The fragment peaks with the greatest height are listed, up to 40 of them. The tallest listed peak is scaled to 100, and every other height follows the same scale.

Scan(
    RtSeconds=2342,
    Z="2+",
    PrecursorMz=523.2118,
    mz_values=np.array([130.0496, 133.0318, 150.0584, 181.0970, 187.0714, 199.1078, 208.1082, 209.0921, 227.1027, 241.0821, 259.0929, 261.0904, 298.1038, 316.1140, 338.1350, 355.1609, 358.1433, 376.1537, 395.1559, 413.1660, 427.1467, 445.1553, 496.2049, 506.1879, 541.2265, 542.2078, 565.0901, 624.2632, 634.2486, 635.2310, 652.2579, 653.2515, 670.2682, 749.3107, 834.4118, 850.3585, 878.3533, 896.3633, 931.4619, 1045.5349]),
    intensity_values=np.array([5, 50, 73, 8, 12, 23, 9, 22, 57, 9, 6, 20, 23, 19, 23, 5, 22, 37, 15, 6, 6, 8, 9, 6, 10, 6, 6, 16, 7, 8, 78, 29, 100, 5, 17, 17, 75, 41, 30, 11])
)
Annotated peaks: 670.2682 b6+ | 652.2579 b6-H2O+ | 878.3533 b8-H2O+ | 150.0584 y1+ | 227.1027 internal PE | 896.3633 b8+ | 376.1537 y3+ | 199.1078 internal PE-CO | 338.1350 b3-NH3+ | 298.1038 internal EGE-H2O | 209.0921 b2-NH3+ | 358.1433 y3-H2O+ | 261.0904 y2-H2O+ | 316.1140 internal EGE | 395.1559 b4-NH3+ | 187.0714 internal EG | 541.2265 b5+ | 208.1082 b2-H2O+ | 241.0821 internal EE-H2O | 445.1553 internal EGEE | 259.0929 internal EE | 542.2078 internal PEGEE | 413.1660 internal PEGE | 355.1609 b3+ | 749.3107 b7-H2O+
First choice: QPEGEEPEM
Estimated confidence: high
Elemental formula: C42H64N10O19S; Calculated mass: 1044.4070 Da; Precursor error: +2.0 ppm; Intensity explained: 76%; Organism: Homo sapiens; Precursor neutral mass: 1044.409 Da

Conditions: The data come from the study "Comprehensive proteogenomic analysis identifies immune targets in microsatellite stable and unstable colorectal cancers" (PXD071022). The material is from Homo sapiens. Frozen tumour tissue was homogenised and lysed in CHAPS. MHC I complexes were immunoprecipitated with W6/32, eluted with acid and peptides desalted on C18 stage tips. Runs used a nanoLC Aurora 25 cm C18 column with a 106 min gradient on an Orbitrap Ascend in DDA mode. Sample details: material: primary tumor tissue (rectum); clinical group: rectum adenocarcinoma; extract: HLA class I peptides (W6/32 immunoprecipitation). Prep note: protease digestion skipped. Instrument for these spectra: Orbitrap Ascend.